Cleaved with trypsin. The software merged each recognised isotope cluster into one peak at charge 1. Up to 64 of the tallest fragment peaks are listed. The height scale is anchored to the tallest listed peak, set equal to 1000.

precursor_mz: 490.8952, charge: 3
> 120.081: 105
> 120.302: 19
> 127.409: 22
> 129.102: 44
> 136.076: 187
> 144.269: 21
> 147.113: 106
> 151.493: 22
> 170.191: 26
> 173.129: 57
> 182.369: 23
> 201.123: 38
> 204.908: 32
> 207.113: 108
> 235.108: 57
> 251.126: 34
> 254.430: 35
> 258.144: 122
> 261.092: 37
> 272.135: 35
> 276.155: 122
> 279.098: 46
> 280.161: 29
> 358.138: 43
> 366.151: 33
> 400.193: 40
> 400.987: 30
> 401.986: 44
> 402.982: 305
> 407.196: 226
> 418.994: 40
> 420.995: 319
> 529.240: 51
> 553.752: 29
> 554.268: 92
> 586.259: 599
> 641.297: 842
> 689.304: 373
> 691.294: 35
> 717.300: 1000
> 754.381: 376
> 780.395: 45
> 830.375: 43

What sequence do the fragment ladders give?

Precursor m/z 490.8952 at 3+ works out to 1469.664 Da neutral mass.

Here is the y series, read from the C-terminus and starting from water plus a proton (19.018):
y1 147.113: +128.095 = K
y2 276.155: +129.042 = E
y3 407.196: +131.041 = M
y4 554.268: +147.072 = F
y5 641.297: +87.029 = S
y6 754.381: +113.084 = L/I
Step from the final y ion to the whole peptide (MH+): 716.29 = an unread stretch

b series, reading in from the N-terminus, initial value a proton (1.007):
b2 272.135: +271.128 = a gap that could be D + R
b3 400.193: +128.058 = Q
b4 529.240: +129.047 = E
b5 586.259: +57.019 = G
b6 717.300: +131.041 = M

The steps fix [gap 271.128]QEGMLSFMEK, where a mass stands for residues that they leave open. Each L may be isoleucine.

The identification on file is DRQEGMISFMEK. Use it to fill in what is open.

Gap 271.128 -> DR (271.128)
Total: 1469.664 Da calculated, 1469.664 Da from the precursor.

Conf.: 0.99
Peak identities: 120.081 is Imm-F; 129.102 is y1-18; 147.113 is y1; 173.129 is IS-28 internal; 201.123 is IS internal; 207.113 is SF-28 internal; 235.108 is SF internal; 258.144 is y2-18; 261.092 is ME internal; 272.135 is b2; 276.155 is y2; 366.151 is SFM internal; 400.193 is b3; 407.196 is y3; 529.240 is b4; 554.268 is y4; 586.259 is b5; 641.297 is y5; 689.304 is a6; 717.300 is b6; 754.381 is y6